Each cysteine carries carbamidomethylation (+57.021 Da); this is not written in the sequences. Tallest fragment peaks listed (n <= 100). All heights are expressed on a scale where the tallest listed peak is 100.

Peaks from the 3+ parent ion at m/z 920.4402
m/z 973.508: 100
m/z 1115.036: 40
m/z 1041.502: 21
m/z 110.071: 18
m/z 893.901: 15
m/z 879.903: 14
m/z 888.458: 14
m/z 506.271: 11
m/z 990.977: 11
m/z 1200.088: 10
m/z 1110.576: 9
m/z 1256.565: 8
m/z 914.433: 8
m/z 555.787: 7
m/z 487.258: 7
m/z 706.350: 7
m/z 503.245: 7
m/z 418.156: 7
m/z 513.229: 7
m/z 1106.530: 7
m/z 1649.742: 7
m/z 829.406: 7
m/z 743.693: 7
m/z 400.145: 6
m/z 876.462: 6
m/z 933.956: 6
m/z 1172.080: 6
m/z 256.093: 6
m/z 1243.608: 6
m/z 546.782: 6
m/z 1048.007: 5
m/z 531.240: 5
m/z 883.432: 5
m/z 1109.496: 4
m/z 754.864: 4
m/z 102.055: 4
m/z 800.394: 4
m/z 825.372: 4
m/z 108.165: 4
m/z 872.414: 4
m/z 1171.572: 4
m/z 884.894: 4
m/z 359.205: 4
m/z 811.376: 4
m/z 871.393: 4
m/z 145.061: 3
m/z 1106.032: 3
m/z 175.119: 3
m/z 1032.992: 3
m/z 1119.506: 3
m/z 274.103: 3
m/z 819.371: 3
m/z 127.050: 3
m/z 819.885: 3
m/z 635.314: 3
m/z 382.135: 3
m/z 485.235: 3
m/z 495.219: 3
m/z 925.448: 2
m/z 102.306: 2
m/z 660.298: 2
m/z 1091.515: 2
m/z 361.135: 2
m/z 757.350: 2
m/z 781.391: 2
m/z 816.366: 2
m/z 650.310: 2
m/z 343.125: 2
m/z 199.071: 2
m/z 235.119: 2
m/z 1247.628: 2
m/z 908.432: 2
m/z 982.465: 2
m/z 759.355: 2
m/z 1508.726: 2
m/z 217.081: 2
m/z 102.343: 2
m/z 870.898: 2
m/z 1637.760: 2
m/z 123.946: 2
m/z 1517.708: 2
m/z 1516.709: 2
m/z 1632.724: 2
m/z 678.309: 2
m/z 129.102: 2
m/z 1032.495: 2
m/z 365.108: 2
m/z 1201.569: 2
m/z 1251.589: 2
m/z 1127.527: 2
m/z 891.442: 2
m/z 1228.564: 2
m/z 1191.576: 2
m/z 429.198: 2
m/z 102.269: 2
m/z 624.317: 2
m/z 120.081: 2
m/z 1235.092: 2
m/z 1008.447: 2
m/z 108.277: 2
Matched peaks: 175.119 = y1 +R | 359.205 = y3 +PS | 506.271 = y4 +F | 635.314 = y5 +E | 706.350 = y6 +A | 876.462 = y8 +GI | 973.508 = y9 +P | 487.258 = y9²⁺ | 1110.576 = y10 +H | 555.787 = y10²⁺ | 1247.628 = y11 +H | 624.317 = y11²⁺ | 1508.726 = y14 +SSS | 754.864 = y14²⁺ | 1637.760 = y15 +E | 883.432 = y16²⁺ +K | 933.956 = y17²⁺ +T | 990.977 = y18²⁺ +N | 1041.502 = y19²⁺ +T | 1115.036 = y20²⁺ +F | 1171.572 = y21²⁺ +I | 1200.088 = y22²⁺ +G | 1243.608 = y23²⁺ +S | 829.406 = y23³⁺ | 872.414 = y24³⁺ +E | 145.061 = b2 +GS | 274.103 = b3 +E | 361.135 = b4 +S | 418.156 = b5 +G | 531.240 = b6 +I | 678.309 = b7 +F | 1251.589 = b12 | 1649.742 = b16 | 825.372 = b16²⁺ | 893.901 = b17²⁺ +H | 1127.527 = b22²⁺ | 546.782 = y10-H2O²⁺ | 925.448 = y17-NH3²⁺ | 982.465 = y18-NH3²⁺ | 1032.495 = y19-H2O²⁺ | 1032.992 = y19-NH3²⁺ | 1106.032 = y20-H2O²⁺ | 1106.530 = y20-NH3²⁺ | 1191.576 = y22-NH3²⁺ | 1235.092 = y23-NH3²⁺ | 127.050 = b2-H2O | 256.093 = b3-H2O | 343.125 = b4-H2O | 400.145 = b5-H2O | 513.229 = b6-H2O | 660.298 = b7-H2O | 1632.724 = b16-NH3 | 816.366 = b16-H2O²⁺ | 884.894 = b17-H2O²⁺ | 503.245 = a6 | 650.310 = a7 | 914.433 = p-H2O³⁺ | 199.071 = internal SE-H2O | 217.081 = internal SE | 235.119 = internal HP | 429.198 = internal HHPG | 102.055 = imm. E | 110.071 = imm. H | 120.081 = imm. F | 1172.080 = y21²⁺ iso1
Proposed sequence: GSESGIFTNTKESSSHHPGIAEFPSR, almost certain
Mods: none
Monoisotopic mass: 2758.2947 Da
Intensity explained: 79%
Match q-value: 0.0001
Protein: Fibrinogen alpha chain (FGA, P02671)
Protein's organism: Homo sapiens

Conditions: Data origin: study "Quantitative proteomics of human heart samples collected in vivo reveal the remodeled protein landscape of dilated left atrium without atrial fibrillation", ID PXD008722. The biological material was derived from Homo sapiens. Sample conditions: material: right atrium biopsy; clinical group: mitral valve regurgitation; fraction: 2. Protease for the digest: trypsin. The spectra come from Q Exactive, and fragmentation was by HCD.